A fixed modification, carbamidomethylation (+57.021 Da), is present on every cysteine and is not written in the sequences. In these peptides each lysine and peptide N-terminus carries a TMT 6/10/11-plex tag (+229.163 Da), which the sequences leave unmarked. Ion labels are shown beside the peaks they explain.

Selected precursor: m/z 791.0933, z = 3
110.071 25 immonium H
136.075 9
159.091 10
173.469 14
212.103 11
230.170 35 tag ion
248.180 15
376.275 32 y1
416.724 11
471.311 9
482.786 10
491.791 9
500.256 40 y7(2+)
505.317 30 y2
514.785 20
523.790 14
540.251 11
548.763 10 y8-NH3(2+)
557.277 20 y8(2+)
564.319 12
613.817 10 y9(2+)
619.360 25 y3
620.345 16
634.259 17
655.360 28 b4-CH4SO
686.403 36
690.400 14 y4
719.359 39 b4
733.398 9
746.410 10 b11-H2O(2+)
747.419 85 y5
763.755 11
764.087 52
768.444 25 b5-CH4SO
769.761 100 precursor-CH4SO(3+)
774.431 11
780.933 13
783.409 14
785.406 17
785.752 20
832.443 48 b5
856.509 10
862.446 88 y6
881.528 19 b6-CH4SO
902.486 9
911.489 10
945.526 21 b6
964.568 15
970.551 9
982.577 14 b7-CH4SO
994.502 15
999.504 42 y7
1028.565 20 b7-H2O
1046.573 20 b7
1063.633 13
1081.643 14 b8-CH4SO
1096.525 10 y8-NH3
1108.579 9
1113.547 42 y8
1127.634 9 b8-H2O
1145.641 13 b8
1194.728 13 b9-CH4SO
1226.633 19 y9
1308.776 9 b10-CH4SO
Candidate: M(ox)LNDIITVINHDGANEK (0.99)
Molecular formula: C96[13C]8H173N25[15N]2O33S
Monoisotopic mass: 2370.2619 Da
Precursor mass error: -1.6 ppm
Intensity explained: 67%
Backbone bonds with an ion: 13 of 16
Protein: MICOS complex subunit MIC60 (CTHT_0073820, G0SHY5)
Position in protein: 333-349
Protein's organism: Chaetomium thermophilum
Observed mass: 2370.258 Da

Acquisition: organism=Thermochaetoides thermophila. Experimental condition: strain: CGMCC 3.17990; material: mycelium; medium: CCM medium; time: 3 days growth; temperature: 30, 50 and 55 °C mixed in one TMT set; fraction: 1. The peptides come from proteins digested with trypsin. How were the spectra acquired? On Q Exactive Plus, using HCD.